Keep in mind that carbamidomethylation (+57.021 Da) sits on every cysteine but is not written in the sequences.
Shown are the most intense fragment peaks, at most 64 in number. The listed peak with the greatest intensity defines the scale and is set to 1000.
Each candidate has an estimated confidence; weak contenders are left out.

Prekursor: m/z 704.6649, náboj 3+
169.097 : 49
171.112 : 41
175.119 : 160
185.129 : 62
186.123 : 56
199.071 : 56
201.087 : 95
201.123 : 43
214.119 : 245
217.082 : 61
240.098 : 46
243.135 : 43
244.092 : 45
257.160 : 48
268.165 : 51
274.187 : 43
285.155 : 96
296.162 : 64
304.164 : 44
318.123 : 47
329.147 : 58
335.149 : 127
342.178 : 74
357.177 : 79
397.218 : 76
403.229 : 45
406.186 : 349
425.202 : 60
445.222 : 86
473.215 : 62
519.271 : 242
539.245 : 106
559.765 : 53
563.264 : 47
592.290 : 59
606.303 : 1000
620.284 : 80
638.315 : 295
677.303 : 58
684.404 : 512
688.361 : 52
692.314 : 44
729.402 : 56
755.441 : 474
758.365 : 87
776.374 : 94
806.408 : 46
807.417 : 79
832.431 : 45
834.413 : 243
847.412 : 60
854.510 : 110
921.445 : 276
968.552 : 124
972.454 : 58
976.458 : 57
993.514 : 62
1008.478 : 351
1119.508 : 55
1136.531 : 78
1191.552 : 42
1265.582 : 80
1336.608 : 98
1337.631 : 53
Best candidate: GGVAGMFGVAEQSSEVSLACR (99%)
Mods: only the fixed ones
Explained intensity: 65%
Bond coverage: 17 of 20
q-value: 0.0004
Precursor neutral mass: 2110.973 Da
Residues the ladder does not order: G1-V3, E15-V16
Interpreted peaks: 171.11: int. VA; 175.12: y1; 185.13: int. LA; 186.12: a3; 199.07: int. SE-H2O; 201.09: int. AE; 201.12: int. SL; 214.12: b3; 217.08: int. SE; 257.16: a4; 285.16: b4; 304.16: int. FGV; 318.12: y2-NH3; 329.15: int. AEQ; 335.15: y2; 342.18: b5; 357.18: int. GVAE; 406.19: y3; 445.22: a6; 473.22: b6; 519.27: y4; 559.77: y10-H2O++; 592.29: a7; 606.30: y5; 620.28: b7; 677.30: b8; 758.37: b9-H2O; 776.37: b9; 834.41: y7; 847.41: b10; 921.45: y8; 976.46: b11; 1008.48: y9; 1119.51: y10-NH3; 1136.53: y10; 1191.55: b13; 1265.58: y11; 1336.61: y12

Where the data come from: Sample organism: Methylocystis hydrogenophila. The sample: strain: SC2; material: cells. Digest: trypsin. Instrument = Q Exactive.